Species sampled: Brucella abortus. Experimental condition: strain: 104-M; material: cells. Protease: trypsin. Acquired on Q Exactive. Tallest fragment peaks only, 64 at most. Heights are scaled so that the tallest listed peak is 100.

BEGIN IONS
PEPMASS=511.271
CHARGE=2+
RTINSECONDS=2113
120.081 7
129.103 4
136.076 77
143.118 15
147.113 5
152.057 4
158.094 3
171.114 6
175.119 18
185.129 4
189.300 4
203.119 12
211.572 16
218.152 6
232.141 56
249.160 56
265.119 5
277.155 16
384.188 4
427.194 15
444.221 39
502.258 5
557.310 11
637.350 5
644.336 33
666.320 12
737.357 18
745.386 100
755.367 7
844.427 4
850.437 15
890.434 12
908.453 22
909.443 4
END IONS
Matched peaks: 136.076: immonium Y, 158.094: y(1)-17, 175.119: y(1), 232.141: y(2), 249.160: a(2), 265.119: int YT, 277.155: b(2), 427.194: y(4)-17, 444.221: y(4), 557.310: y(5), 644.336: y(6), 745.386: y(7), 890.434: y(8)-18, 908.453: y(8)
Shortlist:
  IYTSLPDGR (confidence 99%)
Calculated monoisotopic mass: 1020.5240 Da
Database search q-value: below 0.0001
Protein match: Transcriptional regulator, Crp/Fnr family (BruAb1_0671, Q57E88)
Protein positions: 77-85
Organism: Brucella abortus
Observed mass: 1020.527 Da
Stretches of unproven order: P6-D7